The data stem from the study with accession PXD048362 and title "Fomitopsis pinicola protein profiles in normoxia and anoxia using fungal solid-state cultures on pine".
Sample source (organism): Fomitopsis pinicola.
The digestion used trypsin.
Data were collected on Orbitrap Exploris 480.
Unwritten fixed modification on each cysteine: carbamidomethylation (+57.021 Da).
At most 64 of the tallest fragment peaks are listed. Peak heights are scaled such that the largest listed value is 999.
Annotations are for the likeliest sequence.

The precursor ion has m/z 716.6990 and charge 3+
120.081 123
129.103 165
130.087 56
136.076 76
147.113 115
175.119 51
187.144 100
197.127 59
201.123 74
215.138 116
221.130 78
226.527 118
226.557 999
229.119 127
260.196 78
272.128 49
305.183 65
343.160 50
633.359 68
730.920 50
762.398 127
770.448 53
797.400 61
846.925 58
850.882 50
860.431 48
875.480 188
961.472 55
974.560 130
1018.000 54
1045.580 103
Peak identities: y1 +K at 147.113, y2 +L at 260.196, y3^2+ +I at 187.144, y14^2+ at 846.925, y17^2+ +DNL at 1018.000, b2 +LD at 229.119, b3 +N at 343.160, y1-18 at 129.103, y1-17 at 130.087, a2 at 201.123, immonium F at 120.081
Interpretation: LDNLVDQESRDEFVDILK - probable, 90%
Modified residues: none
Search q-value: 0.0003
Neutral mass: 2147.075 Da